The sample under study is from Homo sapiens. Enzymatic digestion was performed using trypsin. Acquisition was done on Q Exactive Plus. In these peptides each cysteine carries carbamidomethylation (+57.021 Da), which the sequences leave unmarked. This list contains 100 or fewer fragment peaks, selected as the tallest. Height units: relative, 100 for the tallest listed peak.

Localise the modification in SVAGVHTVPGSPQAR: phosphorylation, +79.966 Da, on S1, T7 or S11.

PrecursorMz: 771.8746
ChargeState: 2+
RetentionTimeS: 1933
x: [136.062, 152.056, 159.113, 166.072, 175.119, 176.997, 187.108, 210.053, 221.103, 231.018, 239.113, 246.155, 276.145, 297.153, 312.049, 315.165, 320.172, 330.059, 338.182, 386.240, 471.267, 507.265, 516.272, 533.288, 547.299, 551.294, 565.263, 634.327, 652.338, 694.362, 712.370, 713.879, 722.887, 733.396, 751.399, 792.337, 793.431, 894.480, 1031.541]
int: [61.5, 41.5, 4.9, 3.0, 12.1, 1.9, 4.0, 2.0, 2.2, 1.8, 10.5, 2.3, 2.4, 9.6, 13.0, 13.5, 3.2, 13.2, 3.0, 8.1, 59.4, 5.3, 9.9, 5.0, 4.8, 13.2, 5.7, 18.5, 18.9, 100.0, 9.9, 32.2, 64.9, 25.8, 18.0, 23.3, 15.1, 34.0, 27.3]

The residue carrying it is S11: SVAGVHTVPGS(+79.97)PQAR. S11 fits b7 at 652.338, b8 at 751.399 and y7 at 792.337; the alternative, T7, fails to. Checked against b7 at 652.338, b8 at 751.399 and y7 at 792.337: S11 fits, no fit for S1.

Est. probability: 99%
Annotated peaks:
175.119 → y1
246.155 → y2
471.267 → y4
792.337 → y7
565.263 → y10 2+
187.108 → b2
315.165 → b4
551.294 → b6
652.338 → b7
751.399 → b8
694.362 → y7-H3PO4
793.431 → y8-H3PO4
894.480 → y9-H3PO4
1031.541 → y10-H3PO4
516.272 → y10-H3PO4 2+
297.153 → b4-H2O
533.288 → b6-H2O
634.327 → b7-H2O
733.396 → b8-H2O
159.113 → a2
722.887 → parent-H3PO4 2+
221.103 → internal-HT-H2O
239.113 → internal-HT
320.172 → internal-VHT-H2O
338.182 → internal-VHT